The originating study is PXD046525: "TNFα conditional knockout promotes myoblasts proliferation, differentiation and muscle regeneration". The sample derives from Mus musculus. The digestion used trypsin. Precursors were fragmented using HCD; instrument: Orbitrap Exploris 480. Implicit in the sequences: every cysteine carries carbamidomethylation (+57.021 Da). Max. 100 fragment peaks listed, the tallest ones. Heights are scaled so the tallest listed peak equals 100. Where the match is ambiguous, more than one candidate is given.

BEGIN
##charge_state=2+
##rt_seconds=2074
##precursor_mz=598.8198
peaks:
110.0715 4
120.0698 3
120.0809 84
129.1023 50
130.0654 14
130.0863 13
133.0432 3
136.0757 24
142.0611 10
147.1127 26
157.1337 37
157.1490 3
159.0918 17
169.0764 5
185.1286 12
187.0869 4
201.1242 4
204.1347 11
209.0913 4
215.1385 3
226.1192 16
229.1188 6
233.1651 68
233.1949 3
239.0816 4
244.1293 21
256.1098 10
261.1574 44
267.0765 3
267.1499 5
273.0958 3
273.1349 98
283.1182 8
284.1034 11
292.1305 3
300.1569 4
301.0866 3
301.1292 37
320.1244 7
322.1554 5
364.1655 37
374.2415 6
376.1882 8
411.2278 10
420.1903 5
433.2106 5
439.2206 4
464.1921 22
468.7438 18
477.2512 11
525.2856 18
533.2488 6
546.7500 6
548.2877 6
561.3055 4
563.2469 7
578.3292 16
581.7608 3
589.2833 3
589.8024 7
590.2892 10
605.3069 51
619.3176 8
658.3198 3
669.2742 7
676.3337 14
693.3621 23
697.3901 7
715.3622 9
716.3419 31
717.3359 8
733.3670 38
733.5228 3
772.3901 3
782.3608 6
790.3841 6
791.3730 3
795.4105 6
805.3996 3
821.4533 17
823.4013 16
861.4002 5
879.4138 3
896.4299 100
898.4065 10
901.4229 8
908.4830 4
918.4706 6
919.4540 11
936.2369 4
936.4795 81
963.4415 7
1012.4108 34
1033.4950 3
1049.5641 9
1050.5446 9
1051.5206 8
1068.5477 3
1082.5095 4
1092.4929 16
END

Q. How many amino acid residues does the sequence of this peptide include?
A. 10 residues long.

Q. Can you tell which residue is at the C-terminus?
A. Lysine, written K.

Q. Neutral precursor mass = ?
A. 1195.625 Da; that is (m/z − 1.00728) times 2.

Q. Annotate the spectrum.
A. immonium F 120.08, y1-H2O 129.10, y1-NH3 130.09, y1 147.11, a2 233.17, y2-NH3 244.13, b2 261.16, internal-DGF 320.12, y3 374.24, b3 376.19, y7(2+) 411.23, internal-DGFI 433.21, b8(2+) 468.74, y9(2+) 525.29, y5-NH3 561.31, y5 578.33, p-H2O(2+) 589.80, b5 619.32, b6-H2O 658.32, b6 676.33, y6 693.36, a7 795.41, b7-H2O 805.40, y7 821.45, b7 823.40, a8 908.48, b8-H2O 918.47, b8-NH3 919.45, b8 936.48, b9-NH3 1033.50, y9 1049.56, b9 1050.54

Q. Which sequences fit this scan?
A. FLDKDGFINK
Confidence in the match: 99%
Another precursor seems to contribute: NWYQGAICGK [z=2] - y2 204.13, b2 301.13, y3 364.17, b3 464.19, y4 477.25, y5 548.29, y6 605.31, y7 733.37, y8 896.43, y9 1082.51